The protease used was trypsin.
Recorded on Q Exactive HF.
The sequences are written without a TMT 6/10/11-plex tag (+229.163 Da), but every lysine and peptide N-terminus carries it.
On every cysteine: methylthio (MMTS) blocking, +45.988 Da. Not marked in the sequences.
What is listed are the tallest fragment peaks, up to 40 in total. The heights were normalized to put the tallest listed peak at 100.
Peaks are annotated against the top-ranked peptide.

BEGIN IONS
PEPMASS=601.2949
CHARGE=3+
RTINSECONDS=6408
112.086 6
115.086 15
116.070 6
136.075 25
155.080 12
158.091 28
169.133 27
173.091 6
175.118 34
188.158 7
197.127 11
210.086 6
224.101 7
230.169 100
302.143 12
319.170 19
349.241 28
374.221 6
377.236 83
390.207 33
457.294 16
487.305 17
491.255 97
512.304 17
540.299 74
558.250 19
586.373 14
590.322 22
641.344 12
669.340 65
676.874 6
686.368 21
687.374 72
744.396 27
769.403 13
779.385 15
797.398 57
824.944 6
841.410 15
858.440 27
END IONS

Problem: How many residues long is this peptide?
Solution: 14 amino acid residues.

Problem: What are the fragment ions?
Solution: 175.118 y1 +R, 319.170 y3 +GS, 390.207 y4 +A, 491.255 y5 +T, 590.322 y6 +V, 687.374 y7 +P, 744.396 y8 +G, 858.440 y9 +N, 377.236 b1 +F, 540.299 b2 +Y, 669.340 b3 +E, 797.398 b4 +Q, 158.091 y1-NH3, 302.143 y3-NH3, 841.410 y9-NH3, 779.385 b4-H2O, 349.241 a1, 512.304 a2, 641.344 a3, 769.403 a4, 155.080 internal GP, 169.133 internal PV-CO, 173.091 internal TA, 197.127 internal PV, 112.086 imm. R-NH3, 136.075 imm. Y, 230.169 whole tag

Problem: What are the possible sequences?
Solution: FYEQM[Oxidation]NGPVTAGSR
How sure: high, 99%

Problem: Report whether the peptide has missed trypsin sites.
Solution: No missed sites.

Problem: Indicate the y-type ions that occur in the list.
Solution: y1, y3, y4, y5, y6, y7, y8 and y9.

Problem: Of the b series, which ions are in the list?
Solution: b1, b2, b3 and b4.

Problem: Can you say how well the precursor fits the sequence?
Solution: The m/z calculates to 601.2962, so the error is -2.2 ppm.